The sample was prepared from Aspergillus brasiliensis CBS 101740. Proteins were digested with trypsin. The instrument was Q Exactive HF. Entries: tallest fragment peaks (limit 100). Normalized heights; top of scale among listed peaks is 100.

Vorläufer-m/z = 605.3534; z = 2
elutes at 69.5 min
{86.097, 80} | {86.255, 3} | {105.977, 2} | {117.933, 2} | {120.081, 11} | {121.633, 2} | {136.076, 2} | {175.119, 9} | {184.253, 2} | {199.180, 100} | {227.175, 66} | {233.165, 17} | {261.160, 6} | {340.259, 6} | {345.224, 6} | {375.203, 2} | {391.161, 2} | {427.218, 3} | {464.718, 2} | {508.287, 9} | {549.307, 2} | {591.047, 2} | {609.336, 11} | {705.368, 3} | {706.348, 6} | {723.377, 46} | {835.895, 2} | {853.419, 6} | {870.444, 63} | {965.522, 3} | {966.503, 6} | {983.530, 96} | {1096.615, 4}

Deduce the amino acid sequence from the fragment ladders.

The precursor m/z of 605.3534 at charge 2+ translates to a neutral mass of 1208.692 Da.

y series, C-terminal end first, starting from the mass of water plus a proton (19.018):
y1 175.119: +156.101 = R
y3 345.224: +170.105 = a gap that could be A + V, or G + L/I
y4 508.287: +163.063 = Y
y5 609.336: +101.049 = T
y6 723.377: +114.041 = N
y7 870.444: +147.067 = F
y8 983.530: +113.086 = L/I
y9 1096.615: +113.085 = L/I
Beyond the last y ion, up to the whole peptide (MH+): 113.08 = L/I

b ladder, read from the N-terminal end, beginning with a proton (1.007):
b2 227.175: +226.168 = tentatively L/I + L/I
b3 340.259: +113.084 = L/I

Partial sequence: LLLFNTY<170.105>R. Each L may be isoleucine.

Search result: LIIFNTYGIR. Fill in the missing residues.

- GI: calculated 170.106, observed 170.105
The whole peptide comes to 1208.692 Da, against 1208.692 measured.

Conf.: 99%
Peak annotations:
86.097  imm(L/I)
120.081  imm(F)
136.076  imm(Y)
175.119  y1
199.180  a2
227.175  b2
233.165  int(IF-CO)
261.160  int(IF)
340.259  b3
345.224  y3
375.203  int(IFN)
508.287  y4
609.336  y5
705.368  y6-H2O
706.348  y6-NH3
723.377  y6
853.419  y7-NH3
870.444  y7
965.522  y8-H2O
966.503  y8-NH3
983.530  y8
1096.615  y9